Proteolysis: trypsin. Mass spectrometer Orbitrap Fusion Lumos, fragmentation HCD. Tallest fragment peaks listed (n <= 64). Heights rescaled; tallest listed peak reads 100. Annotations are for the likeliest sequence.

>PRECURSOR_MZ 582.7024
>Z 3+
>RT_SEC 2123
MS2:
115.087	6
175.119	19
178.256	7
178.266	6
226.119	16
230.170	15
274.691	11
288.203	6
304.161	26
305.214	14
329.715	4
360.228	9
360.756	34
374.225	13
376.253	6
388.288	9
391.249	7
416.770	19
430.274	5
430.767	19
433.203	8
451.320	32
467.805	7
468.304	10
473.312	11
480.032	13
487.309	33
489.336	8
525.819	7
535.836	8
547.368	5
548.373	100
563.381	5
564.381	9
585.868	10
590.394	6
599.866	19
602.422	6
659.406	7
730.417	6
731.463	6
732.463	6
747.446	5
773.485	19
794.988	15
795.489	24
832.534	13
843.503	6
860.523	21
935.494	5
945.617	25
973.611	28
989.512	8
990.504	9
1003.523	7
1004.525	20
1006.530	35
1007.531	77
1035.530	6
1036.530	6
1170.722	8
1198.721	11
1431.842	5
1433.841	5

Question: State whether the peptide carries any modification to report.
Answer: Yes, it bears a TMTpro tag on the N-terminus and a TMTpro tag on K10.

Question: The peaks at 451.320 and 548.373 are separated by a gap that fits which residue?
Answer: Here the gap is 97.053, a match for proline (P) with its residue mass of 97.053.

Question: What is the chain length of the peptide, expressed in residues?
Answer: The peptide is 10 residues long.

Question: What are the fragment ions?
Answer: y(2) = 548.37, b(6)^2+ = 487.31, y(1) = 451.32, b(6) = 973.61, a(6) = 945.62, b(5) = 860.52, b(8)^2+ = 599.87, b(5)^2+ = 430.77, y(4) = 773.49, intact tag = 305.21, a(5) = 832.53, b(4)^2+ = 374.23, b(8) = 1198.72, y(2)^2+ = 274.69, b(7)^2+ = 535.84, a(8) = 1170.72, y(3)-NH3 = 659.41, b(4)-NH3 = 730.42, b(5)-NH3 = 843.50, b(4) = 747.45

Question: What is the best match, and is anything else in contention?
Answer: (tmtpro)-RQSAILPQPK(tmtpro)
P(correct): 0.99
Also possible: none found

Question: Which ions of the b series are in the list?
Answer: b4, b5, b6, b7 and b8.

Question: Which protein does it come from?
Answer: Protein SET (Set, Q9EQU5), residues 5 to 14 (other genes whose proteins hold it: 1).

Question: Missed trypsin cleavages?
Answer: Yes: after R1 (1 in all).

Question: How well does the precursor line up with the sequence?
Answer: +2.6 ppm, based on a calculated m/z of 582.7009.